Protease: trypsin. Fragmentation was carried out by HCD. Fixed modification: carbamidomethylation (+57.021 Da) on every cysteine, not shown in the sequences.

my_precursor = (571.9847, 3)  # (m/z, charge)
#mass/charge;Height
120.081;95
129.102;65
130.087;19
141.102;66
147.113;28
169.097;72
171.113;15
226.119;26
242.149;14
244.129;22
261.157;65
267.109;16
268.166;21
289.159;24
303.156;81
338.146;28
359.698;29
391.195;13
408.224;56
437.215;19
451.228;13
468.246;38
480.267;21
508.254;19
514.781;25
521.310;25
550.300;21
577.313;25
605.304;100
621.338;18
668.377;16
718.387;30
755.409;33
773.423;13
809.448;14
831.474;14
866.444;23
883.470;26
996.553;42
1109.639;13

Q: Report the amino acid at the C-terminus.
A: That is lysine (K).

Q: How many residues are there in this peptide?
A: 15 residues in total.

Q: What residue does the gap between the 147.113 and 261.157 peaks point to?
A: The gap amounts to 114.044; the matching residue is asparagine (N) at residue mass 114.043.

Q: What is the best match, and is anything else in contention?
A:
1. PAVAEHIIQSFLFNK (very strong)

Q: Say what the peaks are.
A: 605.304 is b6, 120.081 is imm. F, 303.156 is b6(2+), 169.097 is b2, 141.102 is a2, 261.157 is y2, 129.102 is y1-H2O, 408.224 is y3, 996.553 is y8, 468.246 is b5, 755.409 is y6, 718.387 is b7, 359.698 is b7(2+), 147.113 is y1, 338.146 is int(AEH), 883.470 is y7, 521.310 is y4, 514.781 is b10-H2O(2+), 577.313 is a6, 866.444 is y7-NH3, 244.129 is y2-NH3, 268.166 is b3, 480.267 is b9(2+), 437.215 is int(VAEH), 130.087 is y1-NH3, 267.109 is int(EH), 668.377 is y5, 171.113 is int(AV), 242.149 is int(IQ), 831.474 is b8, 1109.639 is y9, 451.228 is int(AEHI), 391.195 is y3-NH3, 773.423 is y13(2+)

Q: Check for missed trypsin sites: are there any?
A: None present.

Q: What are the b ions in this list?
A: b2, b3, b5, b6, b7, b8 and b9.

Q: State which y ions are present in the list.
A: y1, y2, y3, y4, y5, y6, y7, y8, y9 and y13.